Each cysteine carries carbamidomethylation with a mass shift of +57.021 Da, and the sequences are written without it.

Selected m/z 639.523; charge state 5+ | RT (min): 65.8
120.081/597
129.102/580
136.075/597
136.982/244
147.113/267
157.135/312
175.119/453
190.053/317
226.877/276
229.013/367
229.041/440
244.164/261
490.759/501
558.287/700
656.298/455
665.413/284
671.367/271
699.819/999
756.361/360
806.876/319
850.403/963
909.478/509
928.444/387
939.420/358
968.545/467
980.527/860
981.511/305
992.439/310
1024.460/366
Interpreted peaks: 175.119 [y1] | 1024.460 [y9] | 656.298 [y12(2+)] | 699.819 [y13(2+)] | 756.361 [y14(2+)] | 806.876 [y15(2+)] | 850.403 [y16(2+)] | 928.444 [y18(2+)] | 665.413 [b6] | 909.478 [b8] | 980.527 [b9] | 490.759 [b9(2+)]
Likeliest peptide: RPQAVIEDAVATSGVSTLSSTVSHDSQSAHR
Certainty: highly likely, 90%
Modified residues: none; Calculated mass: 3192.5759 Da; Bonds covered: 11 of 30; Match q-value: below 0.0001; Species: Homo sapiens; Neutral mass: 3192.579 Da; Residues the ladder does not order: R1-I6, E7-D8, V10-S13, G14-V15, S20-V22, S23-H30

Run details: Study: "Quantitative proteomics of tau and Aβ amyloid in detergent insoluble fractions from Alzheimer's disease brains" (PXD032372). Material from Homo sapiens was analysed. Sample details: material: frontal cortex; clinical group: Alzheimer's disease. The protease here was trypsin. Recorded with HCD fragmentation (instrument: Orbitrap Eclipse).